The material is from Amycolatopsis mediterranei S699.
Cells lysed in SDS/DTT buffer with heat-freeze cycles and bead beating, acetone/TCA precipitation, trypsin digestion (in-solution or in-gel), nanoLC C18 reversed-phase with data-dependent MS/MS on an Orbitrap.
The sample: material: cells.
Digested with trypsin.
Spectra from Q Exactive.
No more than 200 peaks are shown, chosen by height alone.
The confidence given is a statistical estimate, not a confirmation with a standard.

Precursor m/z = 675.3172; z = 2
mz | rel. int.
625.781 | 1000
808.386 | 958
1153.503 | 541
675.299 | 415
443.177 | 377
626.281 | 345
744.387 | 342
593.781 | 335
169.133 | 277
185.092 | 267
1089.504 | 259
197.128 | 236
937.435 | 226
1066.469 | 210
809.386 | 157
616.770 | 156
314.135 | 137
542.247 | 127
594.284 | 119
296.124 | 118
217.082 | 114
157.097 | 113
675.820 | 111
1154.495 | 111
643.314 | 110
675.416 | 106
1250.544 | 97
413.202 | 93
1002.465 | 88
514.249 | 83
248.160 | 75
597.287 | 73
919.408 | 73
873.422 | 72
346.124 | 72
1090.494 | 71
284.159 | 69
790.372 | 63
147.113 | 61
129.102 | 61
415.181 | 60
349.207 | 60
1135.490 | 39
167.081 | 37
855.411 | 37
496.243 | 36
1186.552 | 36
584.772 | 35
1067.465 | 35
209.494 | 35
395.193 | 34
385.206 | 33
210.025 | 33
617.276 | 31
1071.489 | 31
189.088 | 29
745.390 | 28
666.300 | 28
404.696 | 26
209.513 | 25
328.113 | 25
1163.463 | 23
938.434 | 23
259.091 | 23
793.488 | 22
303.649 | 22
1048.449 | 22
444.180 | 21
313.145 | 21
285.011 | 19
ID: VPSEEPNTM(ox)TTK
Posterior probability: 0.99
Competing matches: none close
PTMs: oxidation on M9
Molecular formula: C55H92N14O23S
Mass error: +1.3 ppm
Explained intensity: 86%
Bond coverage: 10 of 11
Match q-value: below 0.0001
Neutral mass: 1348.620 Da
Stretches of unproven order: P6-N7
Ion assignments: y11²⁺ at 625.781, y7 at 808.386, y10 at 1153.503, int PSEE at 443.177, y11²⁺ isotope at 626.281, y7-CH4SO at 744.387, y11-CH4SO²⁺ at 593.781, a2 at 169.133, int PS at 185.092, y10-CH4SO at 1089.504, b2 at 197.128, y8 at 937.435, y9 at 1066.469, y7 isotope at 809.386, y11-H2O²⁺ at 616.770, int PSE at 314.135, b5 at 542.247, y11-CH4SO²⁺ isotope at 594.284, int PSE-H2O at 296.124, int SE at 217.082, int PS-CO at 157.097, precursor-CH4SO²⁺ at 643.314, y11 at 1250.544, b4 at 413.202, y9-CH4SO at 1002.465, a5 at 514.249, y2 at 248.160, y5 at 597.287, y8-H2O at 919.408, int SEE at 346.124, b3 at 284.159, y7-H2O at 790.372, y1 at 147.113, y1-H2O at 129.102, y3 at 349.207, y10-H2O at 1135.490, int PS-H2O at 167.081, y4 at 496.243, y11-CH4SO at 1186.552, y9 isotope at 1067.465, b4-H2O at 395.193, a4 at 385.206, y11-H2O²⁺ isotope at 617.276, int SE-CO at 189.088, y7-CH4SO isotope at 745.390, y7²⁺ at 404.696, int SEE-H2O at 328.113, y8 isotope at 938.434, int EE at 259.091, y9-H2O at 1048.449, int PSEE isotope at 444.180